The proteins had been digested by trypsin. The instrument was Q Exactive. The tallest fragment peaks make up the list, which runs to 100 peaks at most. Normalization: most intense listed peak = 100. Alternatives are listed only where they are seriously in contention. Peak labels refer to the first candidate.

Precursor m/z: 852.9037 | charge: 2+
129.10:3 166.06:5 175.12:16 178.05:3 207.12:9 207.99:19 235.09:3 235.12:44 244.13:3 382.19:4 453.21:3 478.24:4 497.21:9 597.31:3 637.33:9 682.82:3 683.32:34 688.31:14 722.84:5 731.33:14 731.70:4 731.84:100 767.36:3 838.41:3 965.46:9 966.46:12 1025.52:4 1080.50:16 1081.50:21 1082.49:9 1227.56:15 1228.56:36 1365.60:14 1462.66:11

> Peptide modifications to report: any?
No reportable modification.

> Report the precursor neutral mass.
M = (m/z − 1.00728) × 2 = 1703.793 Da.

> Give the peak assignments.
175.12 y1 +R, 453.21 y3 +YD, 637.33 y5 +AL, 965.46 y8 +QAE, 1080.50 y9 +D, 1227.56 y10 +F, 682.82 y11 2+ +H, 731.33 y12 2+ +P, 244.13 b3 +SGV, 478.24 b5 +PH, 722.84 y12-NH3 2+, 382.19 internal PHF, 497.21 internal PHFD, 1081.50 y9 isotope

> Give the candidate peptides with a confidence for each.
* SGVPHFDQAEALYDR 99%

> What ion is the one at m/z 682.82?
You are looking at y11 2+ at m/z 682.82, which corresponds to the last 11 residues (HFDQAEALYDR), charge 2+.